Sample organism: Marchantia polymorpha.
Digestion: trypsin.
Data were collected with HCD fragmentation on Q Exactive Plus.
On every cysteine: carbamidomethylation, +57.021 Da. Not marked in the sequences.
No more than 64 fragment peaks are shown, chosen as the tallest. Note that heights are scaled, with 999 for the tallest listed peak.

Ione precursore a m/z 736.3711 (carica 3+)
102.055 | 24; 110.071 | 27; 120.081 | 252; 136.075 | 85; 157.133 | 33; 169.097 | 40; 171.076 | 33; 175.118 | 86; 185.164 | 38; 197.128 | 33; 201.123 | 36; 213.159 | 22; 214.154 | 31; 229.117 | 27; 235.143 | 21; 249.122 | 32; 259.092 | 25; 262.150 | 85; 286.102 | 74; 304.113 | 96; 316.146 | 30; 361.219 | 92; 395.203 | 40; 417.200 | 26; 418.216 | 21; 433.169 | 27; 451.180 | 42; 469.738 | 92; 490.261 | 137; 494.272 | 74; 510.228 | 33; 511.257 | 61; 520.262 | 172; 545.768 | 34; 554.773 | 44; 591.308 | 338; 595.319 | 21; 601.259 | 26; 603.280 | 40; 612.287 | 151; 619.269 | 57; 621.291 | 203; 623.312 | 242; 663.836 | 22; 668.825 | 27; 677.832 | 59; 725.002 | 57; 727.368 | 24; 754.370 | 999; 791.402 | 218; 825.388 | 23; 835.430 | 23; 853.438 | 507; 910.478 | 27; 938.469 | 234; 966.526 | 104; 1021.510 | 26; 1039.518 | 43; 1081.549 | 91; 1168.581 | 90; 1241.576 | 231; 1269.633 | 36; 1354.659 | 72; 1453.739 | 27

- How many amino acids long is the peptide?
  A total of 20 residues.

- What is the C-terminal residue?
  Arginine [R].

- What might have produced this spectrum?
  LSGHVEPAFTSDLVYTEVSR
Posterior probability: 99%
Alternative assignments: none

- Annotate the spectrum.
  175.118 [y1], 262.150 [y2], 361.219 [y3], 490.261 [y4], 591.308 [y5], 754.370 [y6], 853.438 [y7], 966.526 [y8], 1081.549 [y9], 1168.581 [y10], 1269.633 [y11], 201.123 [b2], 395.203 [b4], 494.272 [b5], 623.312 [b6], 791.402 [b8], 938.469 [b9], 469.738 [b9++], 1039.518 [b10], 520.262 [b10++], 1241.576 [b12], 621.291 [b12++], 1354.659 [b13], 677.832 [b13++], 1453.739 [b14], 727.368 [b14++], 835.430 [y7-H2O], 418.216 [y7-H2O++], 1021.510 [b10-H2O], 511.257 [b10-H2O++], 554.773 [b11-H2O++], 612.287 [b12-H2O++], 668.825 [b13-H2O++], 595.319 [a6], 910.478 [a9], 169.097 [internal-PA], 185.164 [internal-LV-CO], 213.159 [internal-LV], 229.117 [internal-VE], 249.122 [internal-FT], 286.102 [internal-TSD-H2O], 304.113 [internal-TSD], 451.180 [internal-FTSD], 619.269 [internal-PAFTSD], 102.055 [imm E], 110.071 [imm H], 120.081 [imm F], 136.075 [imm Y]

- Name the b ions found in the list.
  b2, b4, b5, b6, b8, b9, b10, b12, b13 and b14.

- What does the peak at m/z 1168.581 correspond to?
  Assignment for m/z 1168.581: y10, i.e. the last 10 residues (SDLVYTEVSR), charge 1+.

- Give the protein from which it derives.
  Uncharacterized protein (AXG93_2852s1330, A0A176WKM4), residues 827 to 846 (not unique: other genes encoding it, 1).